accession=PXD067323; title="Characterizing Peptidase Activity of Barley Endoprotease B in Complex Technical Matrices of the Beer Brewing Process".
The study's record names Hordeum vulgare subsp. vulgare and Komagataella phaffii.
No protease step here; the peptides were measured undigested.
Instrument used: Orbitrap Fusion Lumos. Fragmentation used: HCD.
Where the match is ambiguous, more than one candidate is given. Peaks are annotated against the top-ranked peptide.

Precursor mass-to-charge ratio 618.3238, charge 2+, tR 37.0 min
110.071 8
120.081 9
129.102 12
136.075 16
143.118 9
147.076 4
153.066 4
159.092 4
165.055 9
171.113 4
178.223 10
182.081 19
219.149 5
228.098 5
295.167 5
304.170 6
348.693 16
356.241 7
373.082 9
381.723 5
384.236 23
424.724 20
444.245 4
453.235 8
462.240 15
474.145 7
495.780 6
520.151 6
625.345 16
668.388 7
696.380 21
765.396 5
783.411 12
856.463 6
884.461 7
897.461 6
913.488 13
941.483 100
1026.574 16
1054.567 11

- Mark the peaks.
  y(1) +Y 182.081; y(2) +I 295.167; y(4) +TG 453.235; b(4) 384.236; b(7) +PSG 625.345; b(8) +A 696.380; b(8)++ 348.693; b(9) +S 783.411; b(10) +T 884.461; b(11) +G 941.483; b(12) +I 1054.567; b(7)-H2O++ 304.170; b(9)-H2O 765.396; b(11)-H2O++ 462.240; a(4) 356.241; a(8) 668.388; a(10) 856.463; a(11) 913.488; a(12) 1026.574; internal AV-CO 143.118; internal AV 171.113; Imm-Y 136.075

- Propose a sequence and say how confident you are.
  {"RGAVPSGASTGIY": "99%"}

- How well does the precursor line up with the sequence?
  The m/z should be 618.3226 in theory, so the error is +2.0 ppm.

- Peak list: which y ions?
  y1, y2 and y4.

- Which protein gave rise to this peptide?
  phosphopyruvate hydratase (LOC123409930, A0A287VK78, Hordeum vulgare), residues 37 to 49.